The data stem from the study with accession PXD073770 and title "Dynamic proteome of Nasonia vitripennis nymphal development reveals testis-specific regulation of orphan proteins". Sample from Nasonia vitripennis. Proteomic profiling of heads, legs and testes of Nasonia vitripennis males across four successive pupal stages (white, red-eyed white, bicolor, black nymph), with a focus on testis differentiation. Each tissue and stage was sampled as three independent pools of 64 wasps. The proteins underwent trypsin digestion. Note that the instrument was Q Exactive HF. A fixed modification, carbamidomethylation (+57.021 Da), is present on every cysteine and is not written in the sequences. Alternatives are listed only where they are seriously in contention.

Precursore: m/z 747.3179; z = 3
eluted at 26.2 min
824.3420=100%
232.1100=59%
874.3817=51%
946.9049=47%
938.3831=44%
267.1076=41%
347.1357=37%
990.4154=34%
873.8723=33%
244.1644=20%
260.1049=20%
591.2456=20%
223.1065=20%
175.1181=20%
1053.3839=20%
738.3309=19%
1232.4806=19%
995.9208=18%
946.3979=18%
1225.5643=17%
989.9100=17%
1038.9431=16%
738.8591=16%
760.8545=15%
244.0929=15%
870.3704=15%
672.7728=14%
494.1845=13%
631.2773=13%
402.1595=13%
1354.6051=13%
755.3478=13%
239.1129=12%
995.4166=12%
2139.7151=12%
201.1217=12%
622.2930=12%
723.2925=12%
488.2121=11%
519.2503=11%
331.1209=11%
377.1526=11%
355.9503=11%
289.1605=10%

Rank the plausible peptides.
YSNEVTTTYKDCGSDTENR
How sure: almost certain, 99%

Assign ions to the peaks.
175.1181 [y1+], 223.1065 [a2+], 289.1605 [y2+], 331.1209 [internal SNE], 347.1357 [b3-H2O+], 494.1845 [b4+], 519.2503 [y4+], 591.2456 [y10++], 672.7728 [y11++], 723.2925 [y12++], 824.3420 [y14++], 873.8723 [y15++], 874.3817 [y15++ isotope], 938.3831 [y16++], 995.4166 [y17++], 995.9208 [y17++ isotope], 1038.9431 [y18++], 1053.3839 [y9+]

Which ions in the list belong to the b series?
b4.

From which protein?
Cytoplasmic FMR1-interacting protein (A0A7M7T8U5), residues 367 to 385 (not unique: other genes encoding it, 1).

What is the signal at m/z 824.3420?
m/z 824.3420 represents y14++, namely the last 14 residues (TTTYKDCGSDTENR), charge 2+.

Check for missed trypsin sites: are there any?
1; cleavage was missed after K10.